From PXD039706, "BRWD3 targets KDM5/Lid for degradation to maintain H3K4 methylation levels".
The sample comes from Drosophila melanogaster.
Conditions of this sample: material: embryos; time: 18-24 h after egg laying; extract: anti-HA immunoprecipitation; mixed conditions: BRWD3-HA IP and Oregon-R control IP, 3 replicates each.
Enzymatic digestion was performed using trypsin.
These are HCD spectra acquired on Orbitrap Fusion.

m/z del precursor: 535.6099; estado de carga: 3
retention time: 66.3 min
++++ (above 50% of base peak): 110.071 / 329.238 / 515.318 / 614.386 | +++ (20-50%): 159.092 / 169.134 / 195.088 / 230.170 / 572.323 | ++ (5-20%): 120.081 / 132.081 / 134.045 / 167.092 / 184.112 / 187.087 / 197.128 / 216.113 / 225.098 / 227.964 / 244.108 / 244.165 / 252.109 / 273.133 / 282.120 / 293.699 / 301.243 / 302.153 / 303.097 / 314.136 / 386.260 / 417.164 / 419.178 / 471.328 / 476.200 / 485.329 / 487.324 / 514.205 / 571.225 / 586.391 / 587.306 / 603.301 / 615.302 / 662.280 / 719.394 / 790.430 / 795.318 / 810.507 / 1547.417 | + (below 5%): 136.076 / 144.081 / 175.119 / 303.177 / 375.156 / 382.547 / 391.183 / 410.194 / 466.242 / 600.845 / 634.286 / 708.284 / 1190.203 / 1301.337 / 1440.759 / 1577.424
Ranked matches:
1. (+229.16)-VWVPVSHGHGWD 0.99
Mods: a TMT 6/10/11-plex tag on the N-terminus | Calculated mass: 1603.8099 Da | Precursor mass error: -1.2 ppm | Share of listed intensity explained: 69% | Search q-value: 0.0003
Marked peaks: immonium H at 110.071, y1 at 134.045, immonium W at 159.092, internal HG-CO at 167.092, internal VP-CO at 169.134, internal HG at 195.088, internal VP at 197.128, internal GW-CO at 216.113, internal SH at 225.098, intact tag at 230.170, internal GW at 244.108, internal GHG at 252.109, internal SHG at 282.120, a1 at 301.243, b1 at 329.238, internal SHGH at 419.178, a2 at 487.324, y4 at 514.205, b2 at 515.318, y5 at 571.225, a3 at 586.391, b3 at 614.386, internal PVSHGH at 615.302, y6 at 708.284, y7 at 795.318, b5 at 810.507